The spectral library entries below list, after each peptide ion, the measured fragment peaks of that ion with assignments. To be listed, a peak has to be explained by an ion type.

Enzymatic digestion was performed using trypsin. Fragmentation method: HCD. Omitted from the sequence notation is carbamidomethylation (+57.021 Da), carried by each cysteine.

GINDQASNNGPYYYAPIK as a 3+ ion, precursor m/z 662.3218
143.118 74.5 = a2
147.113 38.3 = y1
171.113 28.4 = b2
260.197 16.5 = y2
282.182 7.6 = internal-API
285.156 7.6 = b3
357.250 100.0 = y3
358.136 16.3 = internal-NDQ
428.287 48.8 = y4
429.175 9.8 = internal-NDQA
507.771 13.3 = y8^2+
591.352 46.0 = y5
658.290 7.0 = internal-PYYYA
754.415 64.6 = y6
917.477 38.0 = y7
1014.536 33.0 = y8
1071.558 16.2 = y9
1185.596 7.7 = y10
Reliability: 99%

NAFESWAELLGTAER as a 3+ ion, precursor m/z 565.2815
120.081 51.4 = imm(F)
158.093 13.3 = a2
159.092 11.5 = imm(W)
171.113 4.8 = internal-LG
175.119 28.4 = y1
186.088 9.4 = b2
191.118 4.9 = internal-AF-28
201.088 10.6 = internal-AE
219.112 8.9 = internal-AF
304.161 4.8 = y2
333.157 8.7 = b3
358.173 7.1 = y3-17
375.200 9.9 = y3
476.248 13.1 = y4
515.254 14.5 = y5-18
516.242 6.2 = y5-17
533.269 100.0 = y5
646.353 42.4 = y6
759.439 14.0 = y7
888.486 6.7 = y8
935.389 8.0 = b8
Reliability: 99%

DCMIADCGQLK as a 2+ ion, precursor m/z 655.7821
101.072 5.5 = imm(Q)
104.053 42.1 = imm(M)
129.103 7.0 = y1-18
130.087 5.5 = y1-17
133.045 10.2 = imm(C(cam))
147.113 9.4 = y1
157.134 2.2 = internal-IA-28
185.129 1.9 = internal-IA
186.087 2.9 = internal-GQ
217.137 8.9 = internal-MI-28
218.060 1.8 = internal-CG
242.150 1.5 = internal-QL
245.132 2.4 = internal-MI
248.070 18.1 = a2
260.197 7.1 = y2
264.082 2.0 = internal-CM-28
276.065 100.0 = b2
292.079 2.3 = internal-CM
346.118 10.4 = internal-CGQ
347.101 4.5 = internal-ADC
370.248 2.5 = y3-18
371.229 2.7 = y3-17
379.112 1.8 = a3
388.257 2.4 = y3
404.124 1.6 = internal-ADCG
407.106 23.7 = b3
445.278 7.5 = y4
459.203 2.7 = internal-CGQL
461.143 4.2 = internal-DCGQ
492.195 1.4 = a4
520.190 2.2 = b4
588.281 2.0 = y5-17
605.309 23.6 = y5
703.311 2.1 = y6-17
720.335 16.8 = y6
774.345 2.4 = y7-17
791.372 52.4 = y7
887.430 1.3 = y8-17
904.456 27.4 = y8
1035.496 15.7 = y9
Reliability: 99%

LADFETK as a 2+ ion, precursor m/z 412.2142
74.061 11.6 = imm(T)
84.045 5.8 = imm(E-18)
84.081 8.1 = imm(K-17)
86.097 100.0 = imm(L/I)
102.055 1.7 = imm(E)
120.081 24.4 = imm(F)
129.102 10.8 = y1-18
130.086 5.7 = y1-17
147.113 11.3 = y1
157.134 16.9 = a2
185.129 8.7 = b2
230.149 1.1 = y2-18
248.160 4.8 = y2
524.272 2.2 = y4
639.296 3.2 = y5
710.340 4.0 = y6
Reliability: 98%

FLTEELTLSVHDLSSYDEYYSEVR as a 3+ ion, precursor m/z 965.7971
203.103 13.8 = internal-TE-28
213.087 10.8 = internal-TE-18
215.139 15.7 = internal-LT
231.098 18.3 = internal-TE
233.165 100.0 = a2
237.133 4.1 = internal-VH
243.133 4.5 = internal-EL
253.093 7.8 = internal-HD
259.092 7.5 = internal-EE
261.160 43.8 = b2
274.187 15.9 = y2
344.195 6.8 = b3-18
360.140 29.4 = internal-TEE
362.206 9.3 = b3
403.229 5.0 = y3
439.196 10.6 = internal-SVHD
473.230 13.2 = y4-17
490.262 13.3 = y4
602.285 11.7 = b5-18
620.292 6.5 = b5
653.325 27.8 = y5
816.392 31.1 = y6
881.883 32.8 = y14^2+
945.428 18.7 = y7
1031.485 7.7 = y17^2+
1060.450 22.3 = y8
1081.996 9.0 = y18^2+
1082.491 22.2 = y18^2+ isotope
1138.550 11.7 = y19^2+
1139.058 24.3 = y19^2+ isotope
1203.062 7.0 = y20^2+
1203.559 12.4 = b20^2+
1223.533 13.9 = y9
1267.589 8.8 = y21^2+
1268.085 16.2 = y21^2+ isotope
1309.094 6.6 = y22-18^2+
1310.550 25.9 = y10
1318.108 27.2 = y22^2+
1397.595 38.0 = y11
1510.671 21.8 = y12
1511.662 22.7 = y12 isotope
1625.709 37.3 = y13
1762.750 31.9 = y14
1763.743 40.3 = y14 isotope
Reliability: 99%